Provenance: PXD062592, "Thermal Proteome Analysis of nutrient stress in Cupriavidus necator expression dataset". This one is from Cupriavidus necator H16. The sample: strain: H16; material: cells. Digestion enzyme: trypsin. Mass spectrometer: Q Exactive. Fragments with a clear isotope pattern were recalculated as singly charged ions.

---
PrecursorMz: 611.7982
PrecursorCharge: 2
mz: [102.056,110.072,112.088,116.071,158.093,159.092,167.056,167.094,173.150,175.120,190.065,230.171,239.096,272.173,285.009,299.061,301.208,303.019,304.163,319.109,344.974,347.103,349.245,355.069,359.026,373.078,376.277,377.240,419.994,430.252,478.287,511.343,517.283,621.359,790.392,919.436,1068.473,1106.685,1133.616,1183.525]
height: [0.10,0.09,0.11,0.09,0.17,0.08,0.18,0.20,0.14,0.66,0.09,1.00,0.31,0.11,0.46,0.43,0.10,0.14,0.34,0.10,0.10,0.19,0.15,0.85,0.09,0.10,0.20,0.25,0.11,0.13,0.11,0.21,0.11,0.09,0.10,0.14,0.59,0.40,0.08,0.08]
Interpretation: [TMT6plex]-AESWSEER (99%)
Chemical formula: C49[13C]4H80N13[15N]O19
Calculated mass: 1221.5829 Da
Intensity explained: 34%
Backbone bonds with an ion: 6 of 7
Taxon: Cupriavidus necator
Observed mass: 1221.582 Da
Termini: one end was not made by the enzyme
What each peak is:
102.056	Imm-E
112.088	Imm-R-NH3
158.093	y1-NH3
159.092	Imm-W
175.120	y1
230.171	tag ion
301.208	b1
304.163	y2
430.252	b2
517.283	b3
790.392	b5
919.436	b6